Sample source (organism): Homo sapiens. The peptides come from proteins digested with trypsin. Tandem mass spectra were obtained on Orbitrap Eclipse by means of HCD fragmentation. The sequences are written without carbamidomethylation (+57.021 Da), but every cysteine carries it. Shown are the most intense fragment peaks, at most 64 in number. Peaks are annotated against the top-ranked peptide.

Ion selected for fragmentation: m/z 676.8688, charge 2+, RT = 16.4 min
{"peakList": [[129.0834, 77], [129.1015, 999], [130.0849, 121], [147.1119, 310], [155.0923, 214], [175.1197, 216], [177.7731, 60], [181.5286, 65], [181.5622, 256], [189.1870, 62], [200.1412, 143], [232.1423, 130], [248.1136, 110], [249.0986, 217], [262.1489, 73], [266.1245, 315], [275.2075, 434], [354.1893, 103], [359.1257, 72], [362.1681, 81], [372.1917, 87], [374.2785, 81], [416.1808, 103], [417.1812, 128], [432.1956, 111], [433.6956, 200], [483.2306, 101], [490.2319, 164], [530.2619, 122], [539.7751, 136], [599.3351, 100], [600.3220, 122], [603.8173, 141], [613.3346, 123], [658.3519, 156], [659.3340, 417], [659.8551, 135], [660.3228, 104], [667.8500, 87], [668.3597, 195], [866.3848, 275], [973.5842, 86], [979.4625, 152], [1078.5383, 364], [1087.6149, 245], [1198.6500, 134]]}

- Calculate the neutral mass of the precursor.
  Taking the proton mass 1.00728 off the m/z and then multiplying by 2 gives 1351.723 Da.

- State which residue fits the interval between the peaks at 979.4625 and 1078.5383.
  The spacing comes out at 99.0758. That corresponds to valine (V), residue mass 99.0684.

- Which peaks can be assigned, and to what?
  147.1119  y1
275.2075  y2
374.2785  y3
973.5842  y8
1087.6149  y9
266.1245  b2
866.3848  b7
433.6956  b7^2
979.4625  b8
490.2319  b8^2
1078.5383  b9
539.7751  b9^2
603.8173  b10^2
129.1015  y1-H2O
130.0849  y1-NH3
1198.6500  y10-NH3
599.3351  y10-H2O^2
248.1136  b2-H2O
249.0986  b2-NH3
667.8500  precursor-H2O^2
668.3597  precursor-NH3^2
372.1917  int(KDQ)

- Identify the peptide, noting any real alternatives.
  HQNKDQDIVKK - near certain